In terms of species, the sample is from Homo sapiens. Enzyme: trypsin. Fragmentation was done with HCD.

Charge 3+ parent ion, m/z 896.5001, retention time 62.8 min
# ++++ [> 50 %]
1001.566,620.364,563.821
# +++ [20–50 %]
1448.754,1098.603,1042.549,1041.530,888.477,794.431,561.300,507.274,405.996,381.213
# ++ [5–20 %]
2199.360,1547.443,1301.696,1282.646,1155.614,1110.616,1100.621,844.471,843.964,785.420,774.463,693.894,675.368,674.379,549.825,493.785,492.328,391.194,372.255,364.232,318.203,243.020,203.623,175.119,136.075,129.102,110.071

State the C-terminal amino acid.
Arginine, i.e. R.

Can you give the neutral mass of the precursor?
In daltons, 2686.478, from (m/z − 1.00728) × 3.

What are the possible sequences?
KILHPSEAHILFSNVLDVLAVSER (99%)

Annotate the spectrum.
110.071 -> immonium H, 175.119 -> y1, 364.232 -> int(ILH), 391.194 -> y3, 492.328 -> b4, 507.274 -> b9²⁺, 561.300 -> y5, 563.821 -> b10²⁺, 620.364 -> b11²⁺, 674.379 -> y6, 693.894 -> b12²⁺, 785.420 -> b14-H2O²⁺, 794.431 -> b14²⁺, 843.964 -> b15²⁺, 844.471 -> b15²⁺+i, 888.477 -> y8, 1001.566 -> y9, 1041.530 -> y19-NH3²⁺, 1098.603 -> y20²⁺, 1100.621 -> y10, 1301.696 -> y12, 1448.754 -> y13

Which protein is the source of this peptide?
Ephexin-1 (NGEF, Q8N5V2), residues 307 to 330.

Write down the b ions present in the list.
b4, b9, b10, b11, b12, b14 and b15.